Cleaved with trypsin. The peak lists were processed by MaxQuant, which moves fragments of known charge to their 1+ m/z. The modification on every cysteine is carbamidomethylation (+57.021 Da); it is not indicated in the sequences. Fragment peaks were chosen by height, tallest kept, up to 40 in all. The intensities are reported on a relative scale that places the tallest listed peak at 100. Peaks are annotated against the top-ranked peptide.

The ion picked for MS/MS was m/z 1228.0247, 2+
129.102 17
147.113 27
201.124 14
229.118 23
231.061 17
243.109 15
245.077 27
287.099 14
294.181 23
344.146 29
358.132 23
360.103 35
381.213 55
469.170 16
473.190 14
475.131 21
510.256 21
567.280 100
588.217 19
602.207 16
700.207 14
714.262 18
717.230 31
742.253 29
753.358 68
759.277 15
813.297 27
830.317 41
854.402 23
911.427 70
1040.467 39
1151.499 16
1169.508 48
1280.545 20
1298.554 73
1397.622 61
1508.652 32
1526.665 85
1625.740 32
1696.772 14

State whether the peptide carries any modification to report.
The answer is no.

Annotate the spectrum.
ion	m/z
y1-H2O	129.10
y1	147.11
a2	201.12
b2	229.12
int(DD)	231.06
int(GNA)	243.11
int(DE)	245.08
int(DGN)	287.10
y2	294.18
b3	344.15
int(DDE)	360.10
y3	381.21
b4	473.19
int(DDED)	475.13
y4	510.26
y5	567.28
b5	588.22
b7-NH3	742.25
y6	753.36
b7	759.28
b8-NH3	813.30
b8	830.32
y7	854.40
y8	911.43
y9	1040.47
y10-H2O	1151.50
y10	1169.51
y11-H2O	1280.55
y11	1298.55
y12	1397.62
y13-H2O	1508.65
y13	1526.67
y14	1625.74
y15	1696.77

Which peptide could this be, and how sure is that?
* IDDEDGNAVEVEEEGTWGESFK (99%)

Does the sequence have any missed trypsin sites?
No missed sites.

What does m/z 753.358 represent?
It is y6 at m/z 753.358: the last 6 residues (WGESFK), charge 1+.

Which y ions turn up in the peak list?
y1, y2, y3, y4, y5, y6, y7, y8, y9, y10, y11, y12, y13, y14 and y15.

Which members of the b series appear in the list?
b2, b3, b4, b5, b7 and b8.